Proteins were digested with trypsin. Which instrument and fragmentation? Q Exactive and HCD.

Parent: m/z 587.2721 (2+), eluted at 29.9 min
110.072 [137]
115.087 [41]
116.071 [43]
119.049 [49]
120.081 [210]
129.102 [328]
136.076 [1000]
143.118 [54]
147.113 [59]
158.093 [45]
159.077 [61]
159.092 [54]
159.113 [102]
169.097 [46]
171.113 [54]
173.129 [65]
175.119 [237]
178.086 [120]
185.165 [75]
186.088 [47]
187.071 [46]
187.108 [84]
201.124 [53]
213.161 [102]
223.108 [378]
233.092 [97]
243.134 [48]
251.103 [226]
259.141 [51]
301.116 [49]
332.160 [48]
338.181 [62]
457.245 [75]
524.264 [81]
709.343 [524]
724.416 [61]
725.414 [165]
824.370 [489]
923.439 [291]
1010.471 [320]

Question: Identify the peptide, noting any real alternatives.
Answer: YSVDGQWYR
Assignment confidence: almost certain

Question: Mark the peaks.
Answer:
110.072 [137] [?]
115.087 [41] [?]
116.071 [43] [?]
119.049 [49] [?]
120.081 [210] [?]
129.102 [328] [?]
136.076 [1000] [imm(Y)]
143.118 [54] [?]
147.113 [59] [?]
158.093 [45] [y1-17]
159.077 [61] [?]
159.092 [54] [imm(W)]
159.113 [102] [int(SV-28)]
169.097 [46] [int(SV-18)]
171.113 [54] [?]
173.129 [65] [?]
175.119 [237] [y1]
178.086 [120] [?]
185.165 [75] [?]
186.088 [47] [int(GQ)]
187.071 [46] [?]
187.108 [84] [int(SV)]
201.124 [53] [?]
213.161 [102] [?]
223.108 [378] [a2]
233.092 [97] [b2-18]
243.134 [48] [?]
251.103 [226] [b2]
259.141 [51] [?]
301.116 [49] [int(DGQ)]
332.160 [48] [b3-18]
338.181 [62] [y2]
457.245 [75] [?]
524.264 [81] [y3]
709.343 [524] [y5]
724.416 [61] [?]
725.414 [165] [?]
824.370 [489] [y6]
923.439 [291] [y7]
1010.471 [320] [y8]

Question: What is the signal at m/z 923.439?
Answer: m/z 923.439, ion y7, the last 7 residues (VDGQWYR), charge 1+.